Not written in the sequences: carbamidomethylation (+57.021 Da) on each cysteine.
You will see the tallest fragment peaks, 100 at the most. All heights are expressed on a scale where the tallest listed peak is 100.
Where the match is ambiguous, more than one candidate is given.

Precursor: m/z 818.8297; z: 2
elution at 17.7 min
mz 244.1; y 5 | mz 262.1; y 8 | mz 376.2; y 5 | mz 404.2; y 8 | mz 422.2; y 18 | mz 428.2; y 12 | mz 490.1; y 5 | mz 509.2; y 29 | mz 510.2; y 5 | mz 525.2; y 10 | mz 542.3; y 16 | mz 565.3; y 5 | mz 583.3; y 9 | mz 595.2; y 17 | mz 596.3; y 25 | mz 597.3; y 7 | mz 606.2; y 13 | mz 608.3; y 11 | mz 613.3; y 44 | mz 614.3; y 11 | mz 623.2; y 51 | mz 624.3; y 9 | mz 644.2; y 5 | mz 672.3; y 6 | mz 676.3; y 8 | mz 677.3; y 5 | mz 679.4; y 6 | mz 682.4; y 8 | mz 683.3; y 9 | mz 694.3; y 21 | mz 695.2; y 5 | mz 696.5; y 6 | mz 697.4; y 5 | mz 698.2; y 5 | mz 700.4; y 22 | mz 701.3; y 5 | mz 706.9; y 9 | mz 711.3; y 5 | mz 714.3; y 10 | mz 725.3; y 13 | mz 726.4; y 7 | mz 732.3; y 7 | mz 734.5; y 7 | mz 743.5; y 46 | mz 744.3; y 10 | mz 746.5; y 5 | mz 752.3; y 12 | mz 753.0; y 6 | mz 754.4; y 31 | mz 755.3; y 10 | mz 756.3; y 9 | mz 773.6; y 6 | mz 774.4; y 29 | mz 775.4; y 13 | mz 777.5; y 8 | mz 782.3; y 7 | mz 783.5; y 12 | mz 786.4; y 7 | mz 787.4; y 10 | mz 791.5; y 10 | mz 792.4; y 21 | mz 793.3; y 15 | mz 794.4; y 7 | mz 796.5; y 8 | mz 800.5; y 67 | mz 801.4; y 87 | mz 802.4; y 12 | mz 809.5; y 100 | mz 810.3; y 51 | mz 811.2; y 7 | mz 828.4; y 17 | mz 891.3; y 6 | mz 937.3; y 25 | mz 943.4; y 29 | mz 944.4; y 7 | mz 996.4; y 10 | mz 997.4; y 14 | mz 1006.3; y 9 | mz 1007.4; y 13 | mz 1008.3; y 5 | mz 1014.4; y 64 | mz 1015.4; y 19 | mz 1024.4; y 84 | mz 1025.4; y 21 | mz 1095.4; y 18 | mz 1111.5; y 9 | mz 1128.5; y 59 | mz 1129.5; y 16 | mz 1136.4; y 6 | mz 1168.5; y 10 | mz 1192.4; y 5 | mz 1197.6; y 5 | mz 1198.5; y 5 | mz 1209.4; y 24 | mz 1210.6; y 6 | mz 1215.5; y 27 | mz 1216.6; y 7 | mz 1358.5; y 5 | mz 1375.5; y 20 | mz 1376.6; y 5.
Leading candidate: EGLQNASQDANSCQD (confidence 0.99)
Modified residues: only the fixed ones | Chemical formula: C61H97N21O30S | Calculated mass: 1635.6431 Da | Precursor error: +1.1 ppm | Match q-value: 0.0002 | Neutral mass: 1635.645 Da | Specificity: one end was not made by the enzyme | Order not shown by the fragments: E1-Q4, Q14-D15
Fragment matches:
y2	262.1
y3	422.2
y4	509.2
y5	623.2
y6	694.3
y8	937.3
y9	1024.4
y10	1095.4
y11	1209.4
b4	428.2
b5	542.3
b6	613.3
b7	700.4
b8	828.4
b9	943.4
b10	1014.4
b11	1128.5
b12	1215.5
b13	1375.5
y2-H2O	244.1
y3-H2O	404.2
y5-NH3	606.2
y9-NH3	1007.4
y11-NH3	1192.4
b5-NH3	525.2
b6-H2O	595.2
b6-NH3	596.3
b7-H2O	682.4
b7-NH3	683.3
b10-H2O	996.4
b10-NH3	997.4
b11-NH3	1111.5
b12-H2O	1197.6
b12-NH3	1198.5
b13-NH3	1358.5
a7	672.3
y4 13C	510.2
b6-NH3 13C	597.3
b6 13C	614.3
y5 13C	624.3
y6 13C	695.2
b7 13C	701.3
b9 13C	944.4
y9-NH3 13C	1008.3
b10 13C	1015.4
y9 13C	1025.4
b11 13C	1129.5
y11 13C	1210.6
b12 13C	1216.6
b13 13C	1376.6

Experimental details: Conditions of this sample: run type: standard; material: synthetic tryptic peptide pool. Fragmentation: CID; instrument: Orbitrap Fusion ETD. Fragment masses are of low resolution, good to about 0.5 m/z. These are synthetic peptides, not a digest.